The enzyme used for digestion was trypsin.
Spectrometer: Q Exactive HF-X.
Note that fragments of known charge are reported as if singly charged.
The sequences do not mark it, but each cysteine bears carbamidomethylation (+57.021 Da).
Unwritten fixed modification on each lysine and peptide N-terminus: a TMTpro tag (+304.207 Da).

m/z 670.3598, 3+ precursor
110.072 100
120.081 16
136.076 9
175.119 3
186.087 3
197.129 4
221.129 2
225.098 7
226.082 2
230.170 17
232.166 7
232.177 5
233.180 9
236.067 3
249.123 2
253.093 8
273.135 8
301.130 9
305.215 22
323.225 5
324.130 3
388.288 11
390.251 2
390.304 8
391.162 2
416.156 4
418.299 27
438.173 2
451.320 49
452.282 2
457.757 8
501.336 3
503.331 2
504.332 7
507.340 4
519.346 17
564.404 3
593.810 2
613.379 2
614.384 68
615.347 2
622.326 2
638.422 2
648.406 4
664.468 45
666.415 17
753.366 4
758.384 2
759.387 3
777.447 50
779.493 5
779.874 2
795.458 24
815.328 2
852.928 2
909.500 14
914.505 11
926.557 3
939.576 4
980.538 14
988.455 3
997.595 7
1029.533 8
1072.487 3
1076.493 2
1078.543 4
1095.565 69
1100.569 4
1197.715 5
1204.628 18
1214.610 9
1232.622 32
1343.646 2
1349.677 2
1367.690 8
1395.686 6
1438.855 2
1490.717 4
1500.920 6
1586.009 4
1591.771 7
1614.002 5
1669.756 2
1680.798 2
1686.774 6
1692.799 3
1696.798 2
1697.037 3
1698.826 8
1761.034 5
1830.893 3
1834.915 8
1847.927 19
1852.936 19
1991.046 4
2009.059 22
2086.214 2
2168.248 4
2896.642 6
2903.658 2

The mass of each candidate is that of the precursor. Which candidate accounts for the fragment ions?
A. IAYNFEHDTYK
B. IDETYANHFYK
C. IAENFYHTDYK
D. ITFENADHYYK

ITFENADHYYK (D). Matched ions (b and y): 7 for A, 6 for B, 6 for C and 21 for D.

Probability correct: 0.99
Peak labels: H immonium = 110.07, b7+ = 1095.57, y2+ = 614.38, y3+ = 777.45, y1+ = 451.32, b8+ = 1232.62, b1+ = 418.30, b4+ = 795.46, precursor+ = 2009.06, cleaved tag = 305.22, a8+ = 1204.63, b2+ = 519.35, b3+ = 666.42, F immonium = 120.08, b6+ = 980.54, b5+ = 909.50, y4+ = 914.51, HY internal = 301.13, y7+ = 1214.61, Y immonium = 136.08, a1+ = 390.30, HY-CO internal = 273.14, y5+ = 1029.53, y4++ = 457.76, DH internal = 253.09, a9+ = 1367.69, y10+ = 1591.77, DH-CO internal = 225.10, b9+ = 1395.69, y6+ = 1100.57, b3-H2O+ = 648.41, DHY internal = 416.16, y9+ = 1490.72, b7-NH3+ = 1078.54, b2-H2O+ = 501.34, NA internal = 186.09, ADH internal = 324.13, a3+ = 638.42, TF internal = 249.12, b10++ = 779.87, NADH internal = 438.17, y8+ = 1343.65, TF-CO internal = 221.13, FEN internal = 391.16